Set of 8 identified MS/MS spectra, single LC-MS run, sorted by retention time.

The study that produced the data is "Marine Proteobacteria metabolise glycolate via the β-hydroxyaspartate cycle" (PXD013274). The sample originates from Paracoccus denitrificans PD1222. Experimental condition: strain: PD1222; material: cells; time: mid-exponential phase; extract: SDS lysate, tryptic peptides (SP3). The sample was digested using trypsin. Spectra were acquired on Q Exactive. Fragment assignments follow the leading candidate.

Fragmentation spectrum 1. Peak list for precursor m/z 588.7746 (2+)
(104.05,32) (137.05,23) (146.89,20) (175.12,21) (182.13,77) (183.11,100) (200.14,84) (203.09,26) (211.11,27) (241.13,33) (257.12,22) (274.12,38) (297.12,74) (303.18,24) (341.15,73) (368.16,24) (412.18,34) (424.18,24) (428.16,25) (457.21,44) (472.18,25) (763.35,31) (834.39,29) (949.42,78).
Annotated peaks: y1 +R (175.12) | y2 +Q (303.18) | y6 (763.35) | y7 +A (834.39) | y8 +D (949.42) | b2-NH3 (211.11) | a2 (200.14) | M immonium (104.05)
Match: QVDASNMQQR
Conf.: 95%
Alternatives: none in contention
Intensity explained: 33%

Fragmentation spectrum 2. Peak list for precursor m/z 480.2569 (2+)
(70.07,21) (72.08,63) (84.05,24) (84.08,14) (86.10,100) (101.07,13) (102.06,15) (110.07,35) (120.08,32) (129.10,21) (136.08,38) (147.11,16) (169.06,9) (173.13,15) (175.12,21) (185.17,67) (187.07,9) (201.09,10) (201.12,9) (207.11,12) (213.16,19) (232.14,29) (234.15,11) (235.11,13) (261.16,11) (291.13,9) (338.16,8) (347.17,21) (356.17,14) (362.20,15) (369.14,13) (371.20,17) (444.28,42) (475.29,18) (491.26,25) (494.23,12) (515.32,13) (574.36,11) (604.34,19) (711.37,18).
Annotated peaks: y1 +R (175.12) | y2 +G (232.14) | y5 +ATS (491.26) | y6 +I (604.34) | y7^2 +H (371.20) | b3 +AFH (356.17) | b3-H2O (338.16) | L/I immonium (86.10) | H immonium (110.07) | F immonium (120.08)
Match: AFHIATSGR
Conf.: 85%
Alternatives: none in contention
Intensity explained: 34%

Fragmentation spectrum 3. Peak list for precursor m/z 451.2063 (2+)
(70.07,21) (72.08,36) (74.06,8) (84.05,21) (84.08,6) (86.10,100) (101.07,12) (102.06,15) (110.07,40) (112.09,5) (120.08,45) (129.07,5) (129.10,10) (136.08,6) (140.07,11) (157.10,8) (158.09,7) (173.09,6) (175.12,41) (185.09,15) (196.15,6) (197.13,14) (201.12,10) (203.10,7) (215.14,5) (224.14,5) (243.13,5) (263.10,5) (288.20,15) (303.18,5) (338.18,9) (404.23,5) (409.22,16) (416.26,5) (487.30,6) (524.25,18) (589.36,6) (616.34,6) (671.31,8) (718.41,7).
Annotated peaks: y1 +R (175.12) | y2 +Y (338.18) | y3 +A (409.22) | y4 +D (524.25) | y5 +F (671.31) | y1-NH3 (158.09) | a1 (102.06) | a2 (203.10) | T immonium (74.06) | E-H2O immonium (84.05) | R-NH3 immonium (112.09) | F immonium (120.08) | Y immonium (136.08)
Match: ETFDAYR
Conf.: 90%
Alternatives: none in contention
Intensity explained: 35%

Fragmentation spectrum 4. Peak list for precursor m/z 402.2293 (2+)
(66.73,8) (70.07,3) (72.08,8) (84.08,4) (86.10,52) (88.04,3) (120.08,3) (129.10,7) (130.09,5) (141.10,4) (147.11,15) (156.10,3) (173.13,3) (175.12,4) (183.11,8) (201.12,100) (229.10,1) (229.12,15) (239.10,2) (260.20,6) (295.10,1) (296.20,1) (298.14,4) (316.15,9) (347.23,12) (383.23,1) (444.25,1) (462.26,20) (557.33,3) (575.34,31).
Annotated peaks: y1 +K (147.11) | y2 +L (260.20) | y3 +S (347.23) | y4 +D (462.26) | y5 +I (575.34) | b2 +DL (229.12) | y1-H2O (129.10) | y1-NH3 (130.09) | y4-H2O (444.25) | y5-H2O (557.33) | a1 (88.04) | a2 (201.12) | int(IDS-H2O) (298.14) | int(IDS) (316.15) | K-NH3 immonium (84.08) | L/I immonium (86.10)
Match: DLIDSLK
Conf.: 85%
Alternatives: none in contention
Intensity explained: 85%

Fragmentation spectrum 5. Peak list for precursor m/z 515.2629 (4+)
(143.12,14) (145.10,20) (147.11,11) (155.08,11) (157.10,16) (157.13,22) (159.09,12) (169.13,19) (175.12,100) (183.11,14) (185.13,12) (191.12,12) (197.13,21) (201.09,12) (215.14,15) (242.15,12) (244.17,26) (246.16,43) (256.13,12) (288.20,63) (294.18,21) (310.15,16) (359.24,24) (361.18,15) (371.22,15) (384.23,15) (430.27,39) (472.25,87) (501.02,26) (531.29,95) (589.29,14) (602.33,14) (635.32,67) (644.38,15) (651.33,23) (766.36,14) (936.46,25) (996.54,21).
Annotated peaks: y1 +R (175.12) | y2 +I (288.20) | y3 +A (359.24) | y5 +GD (531.29) | y6 +A (602.33) | a2 (157.10) | W immonium (159.09)
Match: PSSVLTAM[Oxidation]GIAPEWAGDAIR
Conf.: 85%
Alternatives: none in contention
Intensity explained: 32%
Looks chimeric with: RSLDYMGLKPGTPLNEIR, charge 4, m/z 515.78; its peaks: b4 (472.25) | b5 (635.32) | y5 (644.38) | b6 (766.36) | b8 (936.46)

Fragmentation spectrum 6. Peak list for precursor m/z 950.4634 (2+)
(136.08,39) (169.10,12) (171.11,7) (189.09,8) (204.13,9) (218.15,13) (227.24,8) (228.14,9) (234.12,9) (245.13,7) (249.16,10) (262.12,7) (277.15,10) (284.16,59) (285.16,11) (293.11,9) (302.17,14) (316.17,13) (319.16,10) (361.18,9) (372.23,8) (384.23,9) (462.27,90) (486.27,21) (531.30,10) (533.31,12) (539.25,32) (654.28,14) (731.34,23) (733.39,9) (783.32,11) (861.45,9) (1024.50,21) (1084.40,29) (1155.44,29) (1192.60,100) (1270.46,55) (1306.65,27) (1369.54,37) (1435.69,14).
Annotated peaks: y2 +AK (218.15) | y4 +PF (462.27) | y5 +A (533.31) | y7 +EA (733.39) | y8 +Q (861.45) | y9 +Y (1024.50) | y11 +PA (1192.60) | y12 +N (1306.65) | y13 +E (1435.69) | b2 +TS (189.09) | b3 +L (302.17) | b3-H2O (284.16) | int(PA) (169.10) | int(PF) (245.13) | int(LY-CO) (249.16) | int(LY) (277.15) | int(YE) (293.11) | int(APF) (316.17) | Y immonium (136.08)
Match: TSLYENPAYQEAAPFAK
Conf.: 90%
Alternatives: none in contention
Intensity explained: 57%

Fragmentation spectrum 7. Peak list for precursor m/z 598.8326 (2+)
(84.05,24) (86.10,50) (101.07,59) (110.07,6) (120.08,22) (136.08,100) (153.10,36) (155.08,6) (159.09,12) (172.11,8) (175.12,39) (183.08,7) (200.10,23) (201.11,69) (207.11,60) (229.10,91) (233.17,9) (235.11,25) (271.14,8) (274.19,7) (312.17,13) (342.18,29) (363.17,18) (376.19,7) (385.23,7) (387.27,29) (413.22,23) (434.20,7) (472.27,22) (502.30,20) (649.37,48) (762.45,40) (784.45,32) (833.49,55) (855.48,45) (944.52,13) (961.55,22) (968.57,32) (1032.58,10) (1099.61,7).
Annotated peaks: y1 +R (175.12) | y2 +V (274.19) | y3 +L (387.27) | y4 +D (502.30) | y5 +F (649.37) | y6 +L (762.45) | y7 +A (833.49) | y8 +Q (961.55) | y9 +A (1032.58) | b2 +YA (235.11) | b3 +Q (363.17) | b4 +A (434.20) | y8-NH3 (944.52) | y8-H2O^2 (472.27) | a2 (207.11) | int(AQ-CO) (172.11) | int(AQ) (200.10) | int(AQA) (271.14) | int(LFD) (376.19) | Q-NH3 immonium (84.05) | L/I immonium (86.10) | Q immonium (101.07) | F immonium (120.08) | Y immonium (136.08)
Match: YAQALFDLVR selected as M+1
Conf.: 90%
Alternatives: none in contention
Intensity explained: 63%

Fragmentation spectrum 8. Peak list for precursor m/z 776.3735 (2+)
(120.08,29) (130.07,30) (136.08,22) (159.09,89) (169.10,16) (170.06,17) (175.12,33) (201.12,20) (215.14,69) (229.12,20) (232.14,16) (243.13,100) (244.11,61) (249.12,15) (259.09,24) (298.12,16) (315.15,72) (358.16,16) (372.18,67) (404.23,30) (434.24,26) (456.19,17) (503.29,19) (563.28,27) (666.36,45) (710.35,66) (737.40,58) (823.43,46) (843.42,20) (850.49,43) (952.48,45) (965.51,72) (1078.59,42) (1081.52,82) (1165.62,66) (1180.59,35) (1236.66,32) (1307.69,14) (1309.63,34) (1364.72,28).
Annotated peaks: y1 +R (175.12) | y4 +SAT (434.24) | y5 +E (563.28) | y6 +F (710.35) | y7 +L (823.43) | y8 +E (952.48) | y9 +E (1081.52) | y10 +V (1180.59) | y11 +E (1309.63) | b2 +LE (243.13) | b3 +E (372.18) | a2 (215.14) | int(EV-CO) (201.12) | int(EV) (229.12) | int(EE) (259.09) | int(EEV) (358.16) | F immonium (120.08)
Match: LEEVEELFESATR
Conf.: 90%
Alternatives: none in contention
Intensity explained: 47%
Looks chimeric with: WGAASLDLAYVATGR, charge 2, m/z 775.90; its peaks: y2 (232.14) | b2 (244.11) | b3 (315.15) | y4 (404.23) | y5 (503.29) | y6 (666.36) | y7 (737.40) | y8 (850.49) | y9 (965.51) | y10 (1078.59) | y11 (1165.62) | y12 (1236.66) | y13 (1307.69) | y14 (1364.72)